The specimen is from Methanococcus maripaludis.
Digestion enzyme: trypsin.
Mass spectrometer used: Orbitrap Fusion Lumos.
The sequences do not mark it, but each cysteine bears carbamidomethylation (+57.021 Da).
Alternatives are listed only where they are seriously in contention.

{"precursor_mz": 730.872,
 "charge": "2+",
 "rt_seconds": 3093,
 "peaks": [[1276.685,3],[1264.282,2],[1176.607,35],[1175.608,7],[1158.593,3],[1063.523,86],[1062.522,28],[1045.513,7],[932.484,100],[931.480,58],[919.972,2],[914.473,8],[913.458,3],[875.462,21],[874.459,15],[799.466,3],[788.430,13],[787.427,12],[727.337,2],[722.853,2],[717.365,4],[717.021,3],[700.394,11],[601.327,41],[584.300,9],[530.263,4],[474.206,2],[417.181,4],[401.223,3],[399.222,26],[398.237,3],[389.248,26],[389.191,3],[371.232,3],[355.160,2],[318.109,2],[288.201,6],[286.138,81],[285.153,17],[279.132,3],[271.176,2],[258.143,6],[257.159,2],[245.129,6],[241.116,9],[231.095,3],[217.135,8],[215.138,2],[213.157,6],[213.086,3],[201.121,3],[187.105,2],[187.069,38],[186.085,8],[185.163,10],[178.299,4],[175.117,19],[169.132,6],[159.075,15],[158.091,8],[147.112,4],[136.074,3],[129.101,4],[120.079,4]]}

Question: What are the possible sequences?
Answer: N[+0.9840]AVIMGSSVPDTLR
Confidence: 98%
Other possibilities: n/a

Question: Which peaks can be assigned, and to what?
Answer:
y1	175.117
y2	288.201
y3	389.248
y5	601.327
y6	700.394
y7	787.427
y8	874.459
y9	931.480
y10	1062.522
y11	1175.608
b2	187.069
b3	286.138
b4	399.222
b5	530.263
y1-NH3	158.091
y2-NH3	271.176
y5-NH3	584.300
y9-H2O	913.458
a2	159.075
a3	258.143
int(VI-CO)	185.163
int(PD)	213.086
int(VI)	213.157
int(TL)	215.138
int(IM-CO)	217.135
int(IM)	245.129

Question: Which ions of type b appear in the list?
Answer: b2, b3, b4 and b5.

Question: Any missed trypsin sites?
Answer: None present.

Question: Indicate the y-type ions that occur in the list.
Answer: y1, y2, y3, y5, y6, y7, y8, y9, y10 and y11.